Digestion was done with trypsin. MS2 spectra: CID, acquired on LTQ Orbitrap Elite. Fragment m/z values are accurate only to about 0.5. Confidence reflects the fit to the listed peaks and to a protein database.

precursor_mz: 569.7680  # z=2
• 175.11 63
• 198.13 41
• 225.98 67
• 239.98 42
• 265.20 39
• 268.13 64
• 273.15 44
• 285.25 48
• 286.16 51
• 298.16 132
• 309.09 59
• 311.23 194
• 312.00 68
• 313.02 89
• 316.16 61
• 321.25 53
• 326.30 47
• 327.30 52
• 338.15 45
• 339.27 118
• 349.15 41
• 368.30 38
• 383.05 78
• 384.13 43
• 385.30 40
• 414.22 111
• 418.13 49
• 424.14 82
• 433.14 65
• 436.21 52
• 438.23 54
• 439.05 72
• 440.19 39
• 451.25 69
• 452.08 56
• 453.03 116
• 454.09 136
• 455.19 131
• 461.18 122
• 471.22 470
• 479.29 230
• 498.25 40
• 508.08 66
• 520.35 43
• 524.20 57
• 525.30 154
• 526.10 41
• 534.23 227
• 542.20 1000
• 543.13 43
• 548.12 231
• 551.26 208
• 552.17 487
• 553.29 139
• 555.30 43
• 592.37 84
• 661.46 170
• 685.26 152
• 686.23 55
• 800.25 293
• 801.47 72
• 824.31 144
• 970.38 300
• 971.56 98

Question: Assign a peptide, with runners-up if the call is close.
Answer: APGLDDMTYR
Confidence: 99%
Runners-up: none close

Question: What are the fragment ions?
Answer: 175.11 = y(1); 198.13 = a(3); 225.98 = b(3); 311.23 = a(4); 338.15 = y(2); 339.27 = b(4); 436.21 = b(5)-H2O; 439.05 = y(3); 454.09 = b(5); 525.30 = y(9)-H2O 2+; 534.23 = y(9) 2+; 551.26 = b(6)-H2O; 552.17 = y(4)-H2O; 553.29 = y(4)-H2O 13C; 685.26 = y(5); 686.23 = y(5) 13C; 800.25 = y(6); 970.38 = y(8); 971.56 = y(8) 13C